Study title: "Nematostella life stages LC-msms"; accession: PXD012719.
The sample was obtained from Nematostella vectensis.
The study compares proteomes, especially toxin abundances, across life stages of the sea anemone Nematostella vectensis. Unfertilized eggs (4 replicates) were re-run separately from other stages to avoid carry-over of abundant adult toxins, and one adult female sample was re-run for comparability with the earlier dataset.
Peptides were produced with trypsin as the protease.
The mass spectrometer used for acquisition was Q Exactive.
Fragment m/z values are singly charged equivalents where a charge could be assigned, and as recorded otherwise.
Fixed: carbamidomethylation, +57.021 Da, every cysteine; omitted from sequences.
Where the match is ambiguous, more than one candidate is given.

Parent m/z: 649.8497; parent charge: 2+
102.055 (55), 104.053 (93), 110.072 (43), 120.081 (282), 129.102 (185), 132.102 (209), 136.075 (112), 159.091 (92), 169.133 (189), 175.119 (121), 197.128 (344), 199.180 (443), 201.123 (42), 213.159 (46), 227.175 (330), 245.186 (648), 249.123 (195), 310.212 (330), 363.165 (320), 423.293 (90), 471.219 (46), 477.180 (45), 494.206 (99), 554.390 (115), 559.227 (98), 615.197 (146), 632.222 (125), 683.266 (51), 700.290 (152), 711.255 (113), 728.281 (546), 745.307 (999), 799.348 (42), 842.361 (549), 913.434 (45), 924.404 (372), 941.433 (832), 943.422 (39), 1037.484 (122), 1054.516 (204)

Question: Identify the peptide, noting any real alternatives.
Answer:
* WGCNNLPVLLL, probability 0.99

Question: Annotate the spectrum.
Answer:
b6	745.307
b8	941.433
y2	245.186
b7	842.361
b6-NH3	728.281
b8-NH3	924.404
internal PV	197.128
y2-H2O	227.175
internal LPV	310.212
y1	132.102
b9	1054.516
internal PV-CO	169.133
b5-NH3	615.197
b5	632.222
b9-NH3	1037.484
y5	554.390
imm(W)	159.091
internal LPVL	423.293
internal VL	213.159
a8	913.434